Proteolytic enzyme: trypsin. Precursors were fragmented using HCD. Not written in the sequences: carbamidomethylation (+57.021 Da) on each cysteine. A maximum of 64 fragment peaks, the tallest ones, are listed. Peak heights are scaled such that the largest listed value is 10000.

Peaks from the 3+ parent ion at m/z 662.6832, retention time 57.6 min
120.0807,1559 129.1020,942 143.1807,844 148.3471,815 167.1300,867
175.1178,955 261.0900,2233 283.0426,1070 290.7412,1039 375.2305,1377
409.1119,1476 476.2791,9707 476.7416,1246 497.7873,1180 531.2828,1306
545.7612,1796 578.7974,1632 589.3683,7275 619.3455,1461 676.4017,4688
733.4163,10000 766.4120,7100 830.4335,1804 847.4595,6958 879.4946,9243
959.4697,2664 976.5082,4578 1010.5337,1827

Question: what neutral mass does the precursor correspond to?
Evaluating 3 × (m/z − 1.00728) gives 1985.028 Da.

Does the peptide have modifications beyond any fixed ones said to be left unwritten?
No, nothing to report.

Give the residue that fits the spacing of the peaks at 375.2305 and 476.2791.
They sit 101.0486 apart, and that matches threonine (T) (residue mass 101.0477).

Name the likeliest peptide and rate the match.
1. KYIVDFLMENGSITSIR | confident

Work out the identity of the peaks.
120.0807,Imm-F
175.1178,y1
261.0900,ME internal
375.2305,y3
476.2791,y4
545.7612,y10-NH3^2
589.3683,y5
619.3455,b5
676.4017,y6
733.4163,y7
766.4120,b6
830.4335,y8-NH3
847.4595,y8
879.4946,b7
959.4697,y9-NH3
976.5082,y9
1010.5337,b8

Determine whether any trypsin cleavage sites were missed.
1 altogether: after K1.

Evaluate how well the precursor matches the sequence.
The theoretical m/z is 662.6837, which gives an error of -0.7 ppm.

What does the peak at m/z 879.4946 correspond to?
m/z 879.4946 is b7: the first 7 residues (KYIVDFL), charge 1+.